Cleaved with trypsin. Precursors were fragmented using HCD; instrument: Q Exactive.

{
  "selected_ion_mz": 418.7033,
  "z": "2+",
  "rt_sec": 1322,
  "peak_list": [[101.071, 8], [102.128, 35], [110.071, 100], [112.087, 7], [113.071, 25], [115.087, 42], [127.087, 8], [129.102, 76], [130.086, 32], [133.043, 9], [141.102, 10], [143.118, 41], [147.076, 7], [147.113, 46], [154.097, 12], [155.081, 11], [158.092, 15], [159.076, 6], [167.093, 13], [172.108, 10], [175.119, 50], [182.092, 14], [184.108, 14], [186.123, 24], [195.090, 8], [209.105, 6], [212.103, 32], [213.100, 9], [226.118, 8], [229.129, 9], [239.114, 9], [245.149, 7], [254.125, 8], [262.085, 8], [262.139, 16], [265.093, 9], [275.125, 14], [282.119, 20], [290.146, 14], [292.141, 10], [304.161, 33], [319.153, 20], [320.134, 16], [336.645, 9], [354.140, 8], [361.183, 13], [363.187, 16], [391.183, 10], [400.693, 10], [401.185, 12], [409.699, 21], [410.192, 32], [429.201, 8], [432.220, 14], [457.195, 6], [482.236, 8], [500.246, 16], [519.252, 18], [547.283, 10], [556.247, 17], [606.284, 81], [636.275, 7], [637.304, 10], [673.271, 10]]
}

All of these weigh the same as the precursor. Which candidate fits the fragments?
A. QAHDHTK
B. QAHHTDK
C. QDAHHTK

(B)
Compare the matched b and y ions: 4 for A, 6 for B and 1 for C.

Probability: 0.98
Annotation: {"a1": 101.071, "immonium H": 110.071, "y1-H2O": 129.102, "y1-NH3": 130.086, "y1": 147.113, "a2": 172.108, "b2-H2O": 182.092, "y2": 262.139, "y5²⁺": 319.153, "b3-NH3": 320.134, "b6-H2O²⁺": 336.645, "internal-HTD": 354.140, "y3": 363.187, "p-H2O²⁺": 409.699, "p-NH3²⁺": 410.192, "b4-NH3": 457.195, "y4-H2O": 482.236, "y4": 500.246, "y5": 637.304, "b6-NH3": 673.271}